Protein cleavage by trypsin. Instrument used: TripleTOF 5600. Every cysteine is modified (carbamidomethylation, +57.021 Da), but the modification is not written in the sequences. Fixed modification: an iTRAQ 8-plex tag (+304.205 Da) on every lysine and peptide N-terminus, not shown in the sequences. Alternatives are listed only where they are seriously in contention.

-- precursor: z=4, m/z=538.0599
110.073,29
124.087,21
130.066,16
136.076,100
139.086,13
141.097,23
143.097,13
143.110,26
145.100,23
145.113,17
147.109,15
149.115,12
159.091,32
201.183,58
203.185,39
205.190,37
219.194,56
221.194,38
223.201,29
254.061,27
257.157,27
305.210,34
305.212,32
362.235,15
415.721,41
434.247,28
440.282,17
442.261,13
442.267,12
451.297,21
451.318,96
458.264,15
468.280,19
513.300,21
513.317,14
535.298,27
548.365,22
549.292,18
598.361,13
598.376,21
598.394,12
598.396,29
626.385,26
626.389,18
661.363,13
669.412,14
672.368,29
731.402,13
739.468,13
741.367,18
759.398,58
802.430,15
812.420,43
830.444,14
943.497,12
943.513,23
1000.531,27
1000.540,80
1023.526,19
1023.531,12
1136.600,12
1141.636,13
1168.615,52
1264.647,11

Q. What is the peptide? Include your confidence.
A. ETHSALGPALQAAFK
Reliability: 0.99
Competing matches: n/a

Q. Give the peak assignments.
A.
* 110.073 = imm(H)
* 305.212 = cleaved tag
* 415.721 = b5++
* 434.247 = b1
* 451.318 = y1
* 535.298 = b2
* 549.292 = b8++
* 598.394 = y2
* 669.412 = y3
* 672.368 = b3
* 731.402 = a4
* 759.398 = b4
* 802.430 = a5
* 812.420 = b5-H2O
* 830.444 = b5
* 943.513 = b6
* 1000.540 = b7
* 1168.615 = b9

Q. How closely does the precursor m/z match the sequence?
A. The expected m/z is 538.0611, making the error -2.2 ppm.